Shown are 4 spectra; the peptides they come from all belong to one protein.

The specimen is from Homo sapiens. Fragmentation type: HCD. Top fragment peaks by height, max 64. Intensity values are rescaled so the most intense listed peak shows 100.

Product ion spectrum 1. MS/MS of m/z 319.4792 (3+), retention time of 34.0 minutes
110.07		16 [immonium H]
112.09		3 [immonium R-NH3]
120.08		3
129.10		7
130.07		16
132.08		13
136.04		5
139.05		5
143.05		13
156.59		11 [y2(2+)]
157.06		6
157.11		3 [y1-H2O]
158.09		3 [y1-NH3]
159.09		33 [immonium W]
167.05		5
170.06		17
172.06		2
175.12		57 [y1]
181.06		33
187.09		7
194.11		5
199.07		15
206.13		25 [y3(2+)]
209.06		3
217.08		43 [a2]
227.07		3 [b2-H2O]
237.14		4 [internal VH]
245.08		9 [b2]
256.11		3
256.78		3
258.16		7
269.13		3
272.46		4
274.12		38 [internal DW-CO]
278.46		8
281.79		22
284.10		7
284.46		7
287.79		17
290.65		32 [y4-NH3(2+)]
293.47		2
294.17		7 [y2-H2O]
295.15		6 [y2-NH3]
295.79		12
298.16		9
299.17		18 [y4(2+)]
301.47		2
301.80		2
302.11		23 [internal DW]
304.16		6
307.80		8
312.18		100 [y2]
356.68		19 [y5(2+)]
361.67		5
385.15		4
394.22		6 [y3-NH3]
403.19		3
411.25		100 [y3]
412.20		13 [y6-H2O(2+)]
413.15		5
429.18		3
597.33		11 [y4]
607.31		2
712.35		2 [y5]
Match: DEDWVHR
ID confidence: confident
Competing matches: -

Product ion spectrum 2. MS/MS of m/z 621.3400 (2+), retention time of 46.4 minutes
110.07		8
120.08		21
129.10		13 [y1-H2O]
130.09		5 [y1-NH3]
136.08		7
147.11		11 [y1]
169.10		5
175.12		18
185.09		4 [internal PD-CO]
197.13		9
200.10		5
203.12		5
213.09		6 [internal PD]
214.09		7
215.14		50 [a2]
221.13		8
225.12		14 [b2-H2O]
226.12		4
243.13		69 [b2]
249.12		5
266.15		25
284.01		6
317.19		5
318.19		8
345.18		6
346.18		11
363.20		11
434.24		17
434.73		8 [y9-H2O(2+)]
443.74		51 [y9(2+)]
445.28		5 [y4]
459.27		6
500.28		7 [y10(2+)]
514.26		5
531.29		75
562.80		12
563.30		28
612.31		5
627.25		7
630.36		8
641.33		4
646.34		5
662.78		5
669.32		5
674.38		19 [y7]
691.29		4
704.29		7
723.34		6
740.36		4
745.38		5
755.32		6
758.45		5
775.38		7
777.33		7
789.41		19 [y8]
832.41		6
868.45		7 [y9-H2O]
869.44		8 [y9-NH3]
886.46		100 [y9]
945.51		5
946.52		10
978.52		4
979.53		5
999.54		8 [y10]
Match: ELLPDGTANLAK
ID confidence: confident
Competing matches: -

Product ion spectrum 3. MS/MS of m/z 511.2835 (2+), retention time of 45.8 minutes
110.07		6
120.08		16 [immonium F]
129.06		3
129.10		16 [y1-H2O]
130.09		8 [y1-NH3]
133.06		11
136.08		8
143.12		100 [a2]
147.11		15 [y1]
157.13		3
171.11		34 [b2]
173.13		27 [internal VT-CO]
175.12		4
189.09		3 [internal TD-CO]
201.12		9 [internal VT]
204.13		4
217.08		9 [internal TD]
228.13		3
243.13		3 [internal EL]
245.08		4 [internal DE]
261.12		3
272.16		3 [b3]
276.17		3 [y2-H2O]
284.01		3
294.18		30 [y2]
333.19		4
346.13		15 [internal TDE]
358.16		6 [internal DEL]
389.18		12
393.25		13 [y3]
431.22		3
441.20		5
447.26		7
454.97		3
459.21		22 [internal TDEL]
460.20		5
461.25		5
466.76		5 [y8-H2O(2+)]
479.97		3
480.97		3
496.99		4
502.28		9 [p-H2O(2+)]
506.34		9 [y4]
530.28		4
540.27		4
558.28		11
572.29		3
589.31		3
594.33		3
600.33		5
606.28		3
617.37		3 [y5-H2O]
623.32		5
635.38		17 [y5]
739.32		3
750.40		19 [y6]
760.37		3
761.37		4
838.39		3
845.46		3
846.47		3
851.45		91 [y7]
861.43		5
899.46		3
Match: AVTDELVFK
ID confidence: confident
Competing matches: -

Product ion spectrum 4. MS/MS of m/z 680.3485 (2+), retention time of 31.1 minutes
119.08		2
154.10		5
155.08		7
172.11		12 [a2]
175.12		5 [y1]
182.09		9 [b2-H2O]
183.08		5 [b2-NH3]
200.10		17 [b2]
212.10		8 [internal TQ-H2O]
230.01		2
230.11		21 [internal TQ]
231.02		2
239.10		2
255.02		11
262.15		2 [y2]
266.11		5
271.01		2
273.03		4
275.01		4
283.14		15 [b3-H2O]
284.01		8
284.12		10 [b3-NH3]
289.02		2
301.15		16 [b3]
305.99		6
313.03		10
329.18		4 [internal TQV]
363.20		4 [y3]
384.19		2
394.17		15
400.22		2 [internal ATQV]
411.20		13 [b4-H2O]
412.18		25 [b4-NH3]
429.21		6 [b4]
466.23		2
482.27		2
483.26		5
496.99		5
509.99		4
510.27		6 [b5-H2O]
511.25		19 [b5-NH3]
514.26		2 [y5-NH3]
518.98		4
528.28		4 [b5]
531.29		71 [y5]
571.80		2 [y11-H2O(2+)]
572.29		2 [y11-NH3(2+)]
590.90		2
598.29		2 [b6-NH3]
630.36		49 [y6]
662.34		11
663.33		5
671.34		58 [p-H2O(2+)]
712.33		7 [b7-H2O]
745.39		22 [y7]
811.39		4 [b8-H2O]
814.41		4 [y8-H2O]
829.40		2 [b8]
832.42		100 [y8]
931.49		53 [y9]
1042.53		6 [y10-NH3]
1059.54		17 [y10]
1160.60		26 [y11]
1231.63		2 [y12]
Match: QATQVSDVPATSR
ID confidence: confident
Competing matches: -

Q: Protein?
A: Coiled-coil domain-containing protein 22 (CCDC22, O60826).

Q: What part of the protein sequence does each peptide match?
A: DEDWVHR (225-231), QATQVSDVPATSR (308-320), ELLPDGTANLAK (391-402), AVTDELVFK (537-545).

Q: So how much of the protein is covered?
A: 7% coverage, from 41 of 627 residues.